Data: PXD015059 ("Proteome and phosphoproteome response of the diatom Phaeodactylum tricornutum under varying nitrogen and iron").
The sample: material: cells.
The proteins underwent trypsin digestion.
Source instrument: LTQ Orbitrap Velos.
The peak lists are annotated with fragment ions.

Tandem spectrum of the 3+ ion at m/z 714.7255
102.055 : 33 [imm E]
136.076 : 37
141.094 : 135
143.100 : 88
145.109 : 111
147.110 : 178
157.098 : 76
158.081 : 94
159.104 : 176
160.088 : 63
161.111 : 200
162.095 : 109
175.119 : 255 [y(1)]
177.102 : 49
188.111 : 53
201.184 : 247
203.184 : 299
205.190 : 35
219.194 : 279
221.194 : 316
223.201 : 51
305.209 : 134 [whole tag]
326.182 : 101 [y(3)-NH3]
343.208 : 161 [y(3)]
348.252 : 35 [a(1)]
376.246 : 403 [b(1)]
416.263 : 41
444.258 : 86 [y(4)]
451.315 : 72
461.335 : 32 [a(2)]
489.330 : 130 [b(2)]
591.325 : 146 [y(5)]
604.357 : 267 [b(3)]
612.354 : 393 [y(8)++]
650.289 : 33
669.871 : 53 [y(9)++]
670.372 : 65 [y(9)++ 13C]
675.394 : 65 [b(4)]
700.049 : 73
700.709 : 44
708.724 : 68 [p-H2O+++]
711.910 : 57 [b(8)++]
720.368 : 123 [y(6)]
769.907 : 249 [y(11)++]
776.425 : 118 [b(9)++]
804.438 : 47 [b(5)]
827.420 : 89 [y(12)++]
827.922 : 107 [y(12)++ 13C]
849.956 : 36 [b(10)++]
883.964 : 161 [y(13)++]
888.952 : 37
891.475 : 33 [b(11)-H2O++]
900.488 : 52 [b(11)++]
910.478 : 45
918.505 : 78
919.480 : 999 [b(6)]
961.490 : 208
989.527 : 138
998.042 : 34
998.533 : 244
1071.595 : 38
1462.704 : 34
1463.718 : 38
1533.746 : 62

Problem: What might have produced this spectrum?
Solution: [+304.2054]-AIDAEDAK[+304.2054]EFTPAR (0.99)

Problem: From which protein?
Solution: Trigger factor C-terminal domain-containing protein (PTTT1_LOCUS6190, A0A8J9RZG7), residues 53 to 66.

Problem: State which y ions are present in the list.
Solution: y1, y3, y4, y5, y6, y8, y9, y11, y12 and y13.

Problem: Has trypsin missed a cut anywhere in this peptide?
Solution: The number of missed sites is 1: after K8.

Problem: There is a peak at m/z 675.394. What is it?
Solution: The ion b(4) gives the peak at m/z 675.394; it corresponds to the first 4 residues (AIDA), charge 1+.